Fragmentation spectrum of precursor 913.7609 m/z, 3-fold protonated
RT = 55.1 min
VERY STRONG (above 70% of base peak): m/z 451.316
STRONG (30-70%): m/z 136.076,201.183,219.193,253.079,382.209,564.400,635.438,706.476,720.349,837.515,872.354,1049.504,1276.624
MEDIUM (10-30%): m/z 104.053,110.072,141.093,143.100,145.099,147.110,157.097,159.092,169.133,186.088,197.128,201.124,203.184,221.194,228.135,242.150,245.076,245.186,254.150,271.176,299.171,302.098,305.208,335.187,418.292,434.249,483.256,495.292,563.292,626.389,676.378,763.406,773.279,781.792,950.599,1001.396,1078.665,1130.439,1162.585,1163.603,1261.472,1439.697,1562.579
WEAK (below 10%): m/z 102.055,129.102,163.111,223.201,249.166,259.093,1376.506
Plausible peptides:
  HGEYGDNVEEMDEGVGALMAALK(itraq8) - 99%
Mods: an iTRAQ 8-plex tag on K23
Elemental formula: C109[13C]7H183N30[15N]O41S2
Theoretical neutral mass: 2738.2834 Da
Precursor error: -8.2 ppm
Backbone bonds with an ion: 14 of 22
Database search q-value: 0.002
Species: Penaeus vannamei
Stretches of unproven order: H1-N7, E13-G14, G16-A17
Explained peaks:
451.316  y1
564.400  y2
635.438  y3
706.476  y4
837.515  y5
950.599  y6
1078.665  y8
773.279  b7
872.354  b8
1001.396  b9
1130.439  b10
1261.472  b11
1376.506  b12
1562.579  b14
781.792  b14 2+
228.135  int. VGA
242.150  int. GAL
302.098  int. DEG
102.055  E immonium
104.053  M immonium
110.072  H immonium
136.076  Y immonium

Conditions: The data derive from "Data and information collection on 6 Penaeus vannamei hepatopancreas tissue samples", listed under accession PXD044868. The origin of the sample is Penaeus vannamei. Digestion: trypsin. Instrument for these spectra: Q Exactive HF.